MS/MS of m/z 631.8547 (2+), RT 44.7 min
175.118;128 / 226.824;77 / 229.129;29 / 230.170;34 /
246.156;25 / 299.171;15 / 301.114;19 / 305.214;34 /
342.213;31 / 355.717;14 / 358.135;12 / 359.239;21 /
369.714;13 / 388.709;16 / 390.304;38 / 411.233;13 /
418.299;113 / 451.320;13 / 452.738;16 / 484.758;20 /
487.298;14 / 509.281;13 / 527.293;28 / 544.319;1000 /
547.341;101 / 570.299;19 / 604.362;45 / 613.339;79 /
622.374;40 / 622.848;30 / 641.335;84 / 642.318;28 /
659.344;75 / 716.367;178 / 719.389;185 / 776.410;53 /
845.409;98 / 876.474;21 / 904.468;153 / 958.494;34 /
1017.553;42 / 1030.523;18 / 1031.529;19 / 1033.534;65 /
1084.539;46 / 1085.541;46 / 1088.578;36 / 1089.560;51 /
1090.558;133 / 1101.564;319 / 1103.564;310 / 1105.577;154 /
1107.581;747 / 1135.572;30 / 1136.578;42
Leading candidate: [+304.2071]-LEGN[+0.9840]GQLAR (99%)
Elemental formula: C47[13C]7H92N14[15N]2O18
Calculated monoisotopic mass: 1261.6951 Da
Bond coverage: 8 of 8
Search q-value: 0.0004
Identified fragments: {"y1": 175.118, "y2": 246.156, "y3": 359.239, "y4": 487.298, "y5": 544.319, "y6": 659.344, "y7": 716.367, "y8": 845.409, "b1": 418.299, "b2": 547.341, "b3": 604.362, "b4": 719.389, "b5": 776.410, "b6": 904.468, "b7": 1017.553, "b8": 1088.578, "y2-NH3": 229.129, "y3-NH3": 342.213, "y5-NH3": 527.293, "y6-NH3": 642.318, "a1": 390.304, "a6": 876.474, "prec-H2O++": 622.848, "internal GQL": 299.171, "internal N[+0.9840]GQ": 301.114, "internal GN[+0.9840]GQ": 358.135, "cleaved tag": 305.214}

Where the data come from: The enzyme used for digestion was trypsin. Recorded on Orbitrap Fusion Lumos.